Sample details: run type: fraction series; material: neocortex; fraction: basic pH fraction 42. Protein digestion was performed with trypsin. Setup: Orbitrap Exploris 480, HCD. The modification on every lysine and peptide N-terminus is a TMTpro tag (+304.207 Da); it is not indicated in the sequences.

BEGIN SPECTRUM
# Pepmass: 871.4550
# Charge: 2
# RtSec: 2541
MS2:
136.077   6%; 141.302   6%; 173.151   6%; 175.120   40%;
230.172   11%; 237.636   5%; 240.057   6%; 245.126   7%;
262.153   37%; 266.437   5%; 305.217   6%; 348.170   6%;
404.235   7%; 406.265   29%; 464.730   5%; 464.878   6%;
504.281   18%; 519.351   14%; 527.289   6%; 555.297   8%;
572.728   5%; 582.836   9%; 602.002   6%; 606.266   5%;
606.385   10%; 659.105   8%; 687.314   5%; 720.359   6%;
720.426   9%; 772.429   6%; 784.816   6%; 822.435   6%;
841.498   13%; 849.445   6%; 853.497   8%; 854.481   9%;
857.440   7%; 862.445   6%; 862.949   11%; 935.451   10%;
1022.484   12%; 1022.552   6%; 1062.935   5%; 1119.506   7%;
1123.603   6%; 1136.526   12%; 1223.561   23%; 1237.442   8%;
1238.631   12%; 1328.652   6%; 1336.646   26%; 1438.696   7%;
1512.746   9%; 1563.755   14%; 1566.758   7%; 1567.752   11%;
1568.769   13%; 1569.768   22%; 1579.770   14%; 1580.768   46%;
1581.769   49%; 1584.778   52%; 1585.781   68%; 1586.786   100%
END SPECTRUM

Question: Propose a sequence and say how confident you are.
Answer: TLSNSSQSELESR (very high, 99%)

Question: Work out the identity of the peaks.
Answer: y1 175.120, y2 262.153, y4 504.281, y6 720.359, y8 935.451, y9 1022.484, y10 1136.526, y11 1223.561, y12 1336.646, b1 406.265, b2 519.351, b3 606.385, b4 720.426, b7 1022.552, b9 1238.631, y2-NH3 245.126, y10-NH3 1119.506, precursor-H2O^2+ 862.445, precursor-NH3^2+ 862.949, tag ion 305.217

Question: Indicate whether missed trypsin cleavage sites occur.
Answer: No, none.

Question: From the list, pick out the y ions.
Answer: y1, y2, y4, y6, y8, y9, y10, y11 and y12.

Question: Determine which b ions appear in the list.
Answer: b1, b2, b3, b4, b7 and b9.

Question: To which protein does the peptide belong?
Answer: Golgin subfamily A member 5 (Golga5, Q9QYE6), residues 576 to 588.